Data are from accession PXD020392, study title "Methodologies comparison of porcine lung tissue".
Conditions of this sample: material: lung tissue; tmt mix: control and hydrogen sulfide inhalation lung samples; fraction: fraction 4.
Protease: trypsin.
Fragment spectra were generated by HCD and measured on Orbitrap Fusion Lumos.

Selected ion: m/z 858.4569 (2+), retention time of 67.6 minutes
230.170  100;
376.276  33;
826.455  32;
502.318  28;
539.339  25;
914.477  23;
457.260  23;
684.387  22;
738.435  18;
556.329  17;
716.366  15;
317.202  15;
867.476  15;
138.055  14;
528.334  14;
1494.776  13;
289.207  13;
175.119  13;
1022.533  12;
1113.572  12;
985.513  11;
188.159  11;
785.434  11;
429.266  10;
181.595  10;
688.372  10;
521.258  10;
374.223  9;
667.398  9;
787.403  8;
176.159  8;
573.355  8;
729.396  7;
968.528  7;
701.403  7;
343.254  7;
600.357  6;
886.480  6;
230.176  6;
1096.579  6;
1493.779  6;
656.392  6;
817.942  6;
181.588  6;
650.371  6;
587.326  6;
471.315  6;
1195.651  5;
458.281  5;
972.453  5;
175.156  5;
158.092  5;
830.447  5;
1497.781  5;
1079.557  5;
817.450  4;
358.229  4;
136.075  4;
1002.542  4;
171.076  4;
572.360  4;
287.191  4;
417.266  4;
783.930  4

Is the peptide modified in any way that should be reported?
Yes, record a TMT 6/10/11-plex tag on the N-terminus, oxidation on M3 and a TMT 6/10/11-plex tag on K11.

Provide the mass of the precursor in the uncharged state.
The expression (m/z − 1.00728) × 2 evaluates to 1714.899 Da.

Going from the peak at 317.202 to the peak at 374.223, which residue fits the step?
Difference 57.021, in line with glycine (G) (residue mass 57.021).

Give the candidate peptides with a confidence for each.
  (+229.16)-SGM(+15.99)VQTEAQYK(+229.16), 99%

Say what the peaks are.
y1 +K(+229.16) = 376.276, y2 +Y = 539.339, y3 +Q = 667.398, y4 +A = 738.435, y5 +E = 867.476, y6 +T = 968.528, y7 +Q = 1096.579, y8 +V = 1195.651, b1 +(+229.16)-S = 317.202, b2 +G = 374.223, b3 +M(+15.99) = 521.258, y3-NH3 = 650.371, y7-NH3 = 1079.557, b3-CH4SO = 457.260, b4-CH4SO = 556.329, b5-CH4SO = 684.387, b6-CH4SO = 785.434, b7-CH4SO = 914.477, b8-CH4SO = 985.513, b9-CH4SO = 1113.572, a1 = 289.207, precursor-CH4SO^2+ = 826.455, immonium Y = 136.075, whole tag = 230.170